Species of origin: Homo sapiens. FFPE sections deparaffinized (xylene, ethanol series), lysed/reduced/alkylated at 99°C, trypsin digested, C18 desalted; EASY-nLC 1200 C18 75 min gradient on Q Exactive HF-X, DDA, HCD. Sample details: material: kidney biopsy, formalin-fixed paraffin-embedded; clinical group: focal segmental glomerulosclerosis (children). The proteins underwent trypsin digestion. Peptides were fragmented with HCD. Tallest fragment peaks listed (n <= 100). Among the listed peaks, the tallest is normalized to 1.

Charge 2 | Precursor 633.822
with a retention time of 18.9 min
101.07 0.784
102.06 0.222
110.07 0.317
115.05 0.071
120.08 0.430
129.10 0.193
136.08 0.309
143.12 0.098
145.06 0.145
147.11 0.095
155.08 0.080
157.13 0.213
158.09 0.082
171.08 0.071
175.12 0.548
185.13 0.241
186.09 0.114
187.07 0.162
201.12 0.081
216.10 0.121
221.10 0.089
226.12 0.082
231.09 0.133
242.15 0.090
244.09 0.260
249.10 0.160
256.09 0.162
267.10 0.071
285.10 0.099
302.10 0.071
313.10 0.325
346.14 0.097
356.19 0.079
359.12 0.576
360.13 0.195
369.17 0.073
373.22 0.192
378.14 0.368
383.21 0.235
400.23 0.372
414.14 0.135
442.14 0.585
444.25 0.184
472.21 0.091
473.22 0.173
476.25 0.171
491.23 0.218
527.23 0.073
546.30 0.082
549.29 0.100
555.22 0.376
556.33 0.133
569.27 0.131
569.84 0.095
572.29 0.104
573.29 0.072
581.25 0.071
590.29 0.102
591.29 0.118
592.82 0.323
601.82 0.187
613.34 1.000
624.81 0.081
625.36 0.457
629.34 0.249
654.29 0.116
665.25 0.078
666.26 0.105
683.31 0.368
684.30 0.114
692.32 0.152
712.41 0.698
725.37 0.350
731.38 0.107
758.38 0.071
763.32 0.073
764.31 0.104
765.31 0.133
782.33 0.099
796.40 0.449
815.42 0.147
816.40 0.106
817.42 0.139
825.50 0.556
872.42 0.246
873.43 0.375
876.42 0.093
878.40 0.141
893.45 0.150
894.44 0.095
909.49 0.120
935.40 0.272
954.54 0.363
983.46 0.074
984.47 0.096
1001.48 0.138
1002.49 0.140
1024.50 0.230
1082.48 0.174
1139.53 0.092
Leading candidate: (fo)-M(ox)HELVGGVPQR (90%)
Modifications: formylation on the N-terminus and oxidation on M1; Elemental formula: C53H87N17O17S; Calculated monoisotopic mass: 1265.6187 Da; Intensity explained: 40%; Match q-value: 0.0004; Protein match: Protein FAM151A (FAM151A, Q8WW52); Protein positions: 231-241; Species: Homo sapiens
Annotation:
* 175.12 = y1
* 400.23 = y3
* 556.33 = y5
* 613.34 = y6
* 712.41 = y7
* 825.50 = y8
* 954.54 = y9
* 313.10 = b2
* 442.14 = b3
* 555.22 = b4
* 654.29 = b5
* 158.09 = y1-NH3
* 383.21 = y3-NH3
* 249.10 = b2-CH4SO
* 378.14 = b3-CH4SO
* 491.23 = b4-CH4SO
* 590.29 = b5-CH4SO
* 285.10 = a2
* 414.14 = a3
* 527.23 = a4
* 601.82 = precursor-CH4SO++
* 624.81 = precursor-H2O++
* 101.07 = Q immonium
* 102.06 = E immonium
* 110.07 = H immonium